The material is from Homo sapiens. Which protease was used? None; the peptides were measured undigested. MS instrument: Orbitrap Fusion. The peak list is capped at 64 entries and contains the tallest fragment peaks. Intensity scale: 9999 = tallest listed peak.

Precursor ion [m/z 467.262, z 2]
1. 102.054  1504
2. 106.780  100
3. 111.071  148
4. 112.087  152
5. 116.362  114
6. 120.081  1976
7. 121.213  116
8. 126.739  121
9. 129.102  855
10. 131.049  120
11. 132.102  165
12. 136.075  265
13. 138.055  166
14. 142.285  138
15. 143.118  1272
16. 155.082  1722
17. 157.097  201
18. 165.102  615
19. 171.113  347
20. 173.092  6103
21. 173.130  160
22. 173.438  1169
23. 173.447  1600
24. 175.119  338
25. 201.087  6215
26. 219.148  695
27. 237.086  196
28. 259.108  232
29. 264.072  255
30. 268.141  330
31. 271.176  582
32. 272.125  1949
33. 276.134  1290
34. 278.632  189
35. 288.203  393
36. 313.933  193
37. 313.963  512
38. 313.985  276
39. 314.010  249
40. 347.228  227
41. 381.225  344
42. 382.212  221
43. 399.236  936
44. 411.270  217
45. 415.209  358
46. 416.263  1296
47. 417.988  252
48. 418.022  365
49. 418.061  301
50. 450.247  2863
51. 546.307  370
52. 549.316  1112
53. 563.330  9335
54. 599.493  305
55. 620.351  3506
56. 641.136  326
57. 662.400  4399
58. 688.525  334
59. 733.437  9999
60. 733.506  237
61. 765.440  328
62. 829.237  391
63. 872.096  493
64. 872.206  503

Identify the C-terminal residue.
L/I, leucine or isoleucine.

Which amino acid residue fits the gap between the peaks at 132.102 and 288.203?
Between the peaks lies a gap of 156.101, matching arginine (R), for which the residue mass is 156.101.

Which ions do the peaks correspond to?
132.10 y1, 288.20 y2, 416.26 y3, 563.33 y4, 662.40 y5, 733.44 y6, 201.09 b2, 272.13 b3, 271.18 y2-NH3, 399.24 y3-NH3, 546.31 y4-NH3, 173.09 a2, 143.12 AV-CO internal, 171.11 AV internal, 276.13 FQ internal, 102.05 imm E, 112.09 imm R-NH3, 120.08 imm F

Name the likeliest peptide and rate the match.
1. AEAVFQRL: almost certain